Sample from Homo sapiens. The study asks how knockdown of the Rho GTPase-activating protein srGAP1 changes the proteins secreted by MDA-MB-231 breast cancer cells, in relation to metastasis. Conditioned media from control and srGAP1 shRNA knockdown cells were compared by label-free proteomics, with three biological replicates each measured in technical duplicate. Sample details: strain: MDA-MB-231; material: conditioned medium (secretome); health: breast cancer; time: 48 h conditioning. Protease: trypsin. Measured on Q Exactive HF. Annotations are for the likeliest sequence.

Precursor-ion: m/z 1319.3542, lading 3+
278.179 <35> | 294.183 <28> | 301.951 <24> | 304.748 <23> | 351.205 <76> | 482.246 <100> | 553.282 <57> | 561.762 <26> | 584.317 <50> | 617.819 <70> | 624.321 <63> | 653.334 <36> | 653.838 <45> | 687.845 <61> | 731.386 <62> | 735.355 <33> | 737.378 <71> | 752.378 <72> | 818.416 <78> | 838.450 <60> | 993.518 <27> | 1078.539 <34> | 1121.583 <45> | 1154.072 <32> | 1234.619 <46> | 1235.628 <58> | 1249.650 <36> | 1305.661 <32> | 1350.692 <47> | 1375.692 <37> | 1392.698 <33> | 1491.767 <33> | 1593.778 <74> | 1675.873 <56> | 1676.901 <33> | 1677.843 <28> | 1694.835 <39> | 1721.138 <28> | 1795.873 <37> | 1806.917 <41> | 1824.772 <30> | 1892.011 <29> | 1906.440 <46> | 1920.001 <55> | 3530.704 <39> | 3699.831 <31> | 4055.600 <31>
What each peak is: 294.183 is y2 +FK; 351.205 is y3 +G; 482.246 is y4 +M; 553.282 is y5 +A; 624.321 is y6 +A; 752.378 is y7 +Q; 993.518 is y9 +QI; 1121.583 is y10 +Q; 1249.650 is y11 +Q; 1350.692 is y12 +T; 1593.778 is y15 +GGE; 1694.835 is y16 +T; 1795.873 is y17 +T; 584.317 is b5; 731.386 is b6 +F; 818.416 is b7 +S; 1078.539 is b9 +PY; 1234.619 is b11 +GV; 617.819 is b11^2; 1305.661 is b12 +A; 653.334 is b12^2; 1392.698 is b13 +S; 1491.767 is b14 +V; 1675.873 is b16 +LA; 838.450 is b16^2; 1806.917 is b17 +M; 1920.001 is b18 +L; 735.355 is y7-17; 1677.843 is y32-18^2; 687.845 is b13-18^2; 737.378 is b14-18^2; 1892.011 is a18; 653.838 is b12^2 iso1; 1235.628 is b11 iso1
Proposed peptide: DRNVVFSPYGVASVLAMLQLTTGGETQQQIQAAMGFK
Confidence: 99%
Also possible: none in contention
Modifications: none
Precursor error: +11.0 ppm
Share of listed intensity explained: 80%
Bonds covered: 24 of 36
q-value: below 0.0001
Source protein: Plasminogen activator inhibitor 1 (SERPINE1, P05121)
Location: 52-88
Protein's organism: Homo sapiens
Residues the ladder does not order: D1-V5, P8-Y9, G10-V11, L15-A16, Q19-L20, G23-E25, Q29-I30, F36-K37